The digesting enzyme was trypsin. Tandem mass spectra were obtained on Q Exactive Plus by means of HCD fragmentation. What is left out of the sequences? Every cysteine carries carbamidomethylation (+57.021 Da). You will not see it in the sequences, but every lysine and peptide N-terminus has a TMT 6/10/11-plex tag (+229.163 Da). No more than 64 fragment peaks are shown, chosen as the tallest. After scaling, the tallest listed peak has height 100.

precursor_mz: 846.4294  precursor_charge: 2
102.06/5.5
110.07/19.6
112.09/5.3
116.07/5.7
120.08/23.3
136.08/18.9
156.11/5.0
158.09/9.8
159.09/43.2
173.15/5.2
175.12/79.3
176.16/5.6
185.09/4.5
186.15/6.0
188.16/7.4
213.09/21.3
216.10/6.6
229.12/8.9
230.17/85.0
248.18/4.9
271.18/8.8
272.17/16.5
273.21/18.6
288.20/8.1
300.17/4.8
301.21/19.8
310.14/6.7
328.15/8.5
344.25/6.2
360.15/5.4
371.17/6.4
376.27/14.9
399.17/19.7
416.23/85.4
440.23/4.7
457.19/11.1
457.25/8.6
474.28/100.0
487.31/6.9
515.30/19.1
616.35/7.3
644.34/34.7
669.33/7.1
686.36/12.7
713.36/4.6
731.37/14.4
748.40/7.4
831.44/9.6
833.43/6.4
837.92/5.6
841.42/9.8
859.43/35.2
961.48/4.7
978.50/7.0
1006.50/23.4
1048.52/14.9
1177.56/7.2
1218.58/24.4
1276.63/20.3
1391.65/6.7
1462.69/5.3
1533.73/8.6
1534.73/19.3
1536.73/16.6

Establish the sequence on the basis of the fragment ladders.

The precursor ion at m/z 846.4294 carries charge 2+, so its neutral mass is 1690.844 Da.

Reading the y ions from the C-terminus, with water plus a proton (19.018) as the start:
y1 175.12: +156.10 = R
y2 288.20: +113.08 = L/I
y3 474.28: +186.08 = W
y5 686.36: +212.08 = a gap that could be D + P
y6 833.43: +147.07 = F
y7 961.48: +128.05 = Q
y8 1048.52: +87.04 = S
y9 1177.56: +129.04 = E
y10 1276.63: +99.07 = V
y11 1391.65: +115.02 = D
Delta mass, final y ion to intact peptide (MH+): 300.20 = A with the terminal +229.16

b-ion ladder, read starting at the N-terminus, from a single proton (1.007):
b1 301.21: +300.20 = A with the terminal +229.16
b2 416.23: +115.02 = D
b3 515.30: +99.07 = V
b4 644.34: +129.04 = E
b5 731.37: +87.03 = S
b6 859.43: +128.06 = Q
b7 1006.50: +147.07 = F
b9 1218.58: +212.08 = a gap that could be D + P
Last b ion to MH+ minus water: 455.26 = a gap that this step does not resolve

From these steps alone: ADVESQF[212.08 Da]WLR. Leu and Ile weigh the same, so both are written L.

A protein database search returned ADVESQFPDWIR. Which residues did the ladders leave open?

The gap of 212.08 is PD, calculated 212.080.
The whole peptide comes to 1690.852 Da, against 1690.844 measured.

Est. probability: 99%
What each peak is: 175.12 -> y_1 | 288.20 -> y_2 | 474.28 -> y_3 | 686.36 -> y_5 | 833.43 -> y_6 | 961.48 -> y_7 | 1048.52 -> y_8 | 1177.56 -> y_9 | 1276.63 -> y_10 | 1391.65 -> y_11 | 301.21 -> b_1 | 416.23 -> b_2 | 515.30 -> b_3 | 644.34 -> b_4 | 731.37 -> b_5 | 859.43 -> b_6 | 1006.50 -> b_7 | 1218.58 -> b_9 | 158.09 -> y_1-NH3 | 271.18 -> y_2-NH3 | 457.25 -> y_3-NH3 | 669.33 -> y_5-NH3 | 713.36 -> b_5-H2O | 841.42 -> b_6-H2O | 273.21 -> a_1 | 487.31 -> a_3 | 616.35 -> a_4 | 831.44 -> a_6 | 978.50 -> a_7 | 837.92 -> p-NH3 2+ | 185.09 -> int(PD-CO) | 213.09 -> int(PD) | 216.10 -> int(SQ) | 229.12 -> int(VE) | 272.17 -> int(WI-CO) | 300.17 -> int(WI) | 360.15 -> int(FPD) | 399.17 -> int(PDW) | 102.06 -> E immonium | 112.09 -> R-NH3 immonium | 120.08 -> F immonium | 159.09 -> W immonium | 230.17 -> cleaved tag